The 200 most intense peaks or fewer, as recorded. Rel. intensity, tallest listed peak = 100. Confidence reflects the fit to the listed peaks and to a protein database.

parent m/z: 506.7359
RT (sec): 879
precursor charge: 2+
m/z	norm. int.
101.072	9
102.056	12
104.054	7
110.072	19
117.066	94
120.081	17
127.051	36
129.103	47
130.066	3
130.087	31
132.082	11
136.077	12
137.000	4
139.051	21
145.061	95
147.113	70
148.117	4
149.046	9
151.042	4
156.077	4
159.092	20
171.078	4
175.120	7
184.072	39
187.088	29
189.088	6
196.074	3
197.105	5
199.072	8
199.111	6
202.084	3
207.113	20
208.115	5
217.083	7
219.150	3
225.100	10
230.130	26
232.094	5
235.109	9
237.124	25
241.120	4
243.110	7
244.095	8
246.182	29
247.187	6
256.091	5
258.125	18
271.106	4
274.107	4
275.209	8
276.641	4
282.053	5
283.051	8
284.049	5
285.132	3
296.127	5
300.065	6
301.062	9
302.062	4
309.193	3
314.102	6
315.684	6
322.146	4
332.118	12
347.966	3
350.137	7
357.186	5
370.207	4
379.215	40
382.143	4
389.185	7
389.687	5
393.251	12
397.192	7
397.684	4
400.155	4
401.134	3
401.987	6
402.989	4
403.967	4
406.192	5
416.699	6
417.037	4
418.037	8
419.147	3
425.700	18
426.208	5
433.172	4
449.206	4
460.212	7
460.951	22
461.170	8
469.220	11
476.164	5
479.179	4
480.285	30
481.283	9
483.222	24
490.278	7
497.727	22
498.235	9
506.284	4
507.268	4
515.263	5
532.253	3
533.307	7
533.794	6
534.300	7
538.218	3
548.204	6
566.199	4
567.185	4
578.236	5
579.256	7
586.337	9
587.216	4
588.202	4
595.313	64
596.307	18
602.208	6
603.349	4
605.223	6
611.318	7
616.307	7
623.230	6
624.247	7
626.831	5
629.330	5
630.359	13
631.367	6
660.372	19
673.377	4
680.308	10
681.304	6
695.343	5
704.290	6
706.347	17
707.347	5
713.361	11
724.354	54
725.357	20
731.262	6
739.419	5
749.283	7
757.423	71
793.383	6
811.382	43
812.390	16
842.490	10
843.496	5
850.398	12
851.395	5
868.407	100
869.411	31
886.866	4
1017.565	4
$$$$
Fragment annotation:
147.113,y1 +K
246.182,y2 +V
393.251,y3 +F
480.285,y4 +S
595.313,y5 +D
724.354,y6 +E
811.382,y7 +S
406.192,y7²⁺
868.407,y8 +G
145.061,b2 +GS
202.084,b3 +G
129.103,y1-H2O
130.087,y1-NH3
706.347,y6-H2O
793.383,y7-H2O
397.192,y7-H2O²⁺
397.684,y7-NH3²⁺
850.398,y8-H2O
425.700,y8-H2O²⁺
469.220,y9-H2O²⁺
127.051,b2-H2O
184.072,b3-H2O
271.106,b4-H2O
602.208,b7-H2O
749.283,b8-H2O
117.066,a2
497.727,precursor-H2O²⁺
189.088,internal SE-CO
199.072,internal SE-H2O
207.113,internal SF-CO
217.083,internal SE
232.094,internal SGS
235.109,internal SF
350.137,internal DSF
449.206,internal DSFV
479.179,internal EDSF
102.056,imm(E)
120.081,imm(F)
148.117,y1 M+1
208.115,internal SF-CO M+1
247.187,y2 M+1
707.347,y6-H2O M+1
725.357,y6 M+1
812.390,y7 M+1
851.395,y8-H2O M+1
869.411,y8 M+1
Match: GSGSEDSFVK (firm)
Mods: none
Formula: C42H65N11O18
Theoretical neutral mass: 1011.4509 Da
Precursor mass error: +6.3 ppm
Explained intensity: 54%
Cleavages seen: 8 of 9
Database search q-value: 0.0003
Source protein: F(1)-ATPase inhibitor IF(1), mitochondrial (INH1, P01097)
Species: Saccharomyces cerevisiae

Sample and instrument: The sample material stems from Saccharomyces cerevisiae. Sample details: material: mitochondria; genotype: wild type; method: Orbitrap Exploris 480, DDA positive mode. Digestion of the proteins employed trypsin. MS2 fragmentation method: HCD.